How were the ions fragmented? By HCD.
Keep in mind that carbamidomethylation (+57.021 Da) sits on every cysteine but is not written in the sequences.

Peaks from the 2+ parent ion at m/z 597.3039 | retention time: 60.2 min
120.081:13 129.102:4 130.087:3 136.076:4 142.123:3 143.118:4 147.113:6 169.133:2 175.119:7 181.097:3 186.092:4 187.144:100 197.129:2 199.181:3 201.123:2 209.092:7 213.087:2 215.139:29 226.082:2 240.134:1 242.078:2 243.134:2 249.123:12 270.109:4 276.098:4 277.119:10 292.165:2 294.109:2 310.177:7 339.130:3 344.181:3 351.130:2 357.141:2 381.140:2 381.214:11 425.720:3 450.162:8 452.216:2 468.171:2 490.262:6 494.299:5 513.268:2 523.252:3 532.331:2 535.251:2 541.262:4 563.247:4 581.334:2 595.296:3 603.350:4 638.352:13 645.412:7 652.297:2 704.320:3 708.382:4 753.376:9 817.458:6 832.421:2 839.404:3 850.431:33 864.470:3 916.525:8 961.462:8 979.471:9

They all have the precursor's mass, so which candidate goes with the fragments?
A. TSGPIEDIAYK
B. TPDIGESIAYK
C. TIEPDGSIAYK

Option C, TIEPDGSIAYK.

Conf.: very strong
Interpreted peaks: [(187.144, "a2+"), (850.431, "y8+"), (215.139, "b2+"), (638.352, "y6+"), (381.214, "y3+"), (753.376, "y7+"), (979.471, "y9+"), (961.462, "y9-H2O+"), (310.177, "y2+"), (147.113, "y1+"), (494.299, "y4+"), (136.076, "imm(Y)"), (270.109, "internal PDG"), (541.262, "internal PDGSIA"), (129.102, "y1-H2O+"), (130.087, "y1-NH3+"), (425.720, "y8++"), (344.181, "b3+"), (581.334, "y5+"), (832.421, "y8-H2O+"), (213.087, "internal PD"), (197.129, "b2-H2O+"), (357.141, "internal PDGS"), (243.134, "internal IE"), (201.123, "internal SI"), (292.165, "y2-H2O+")]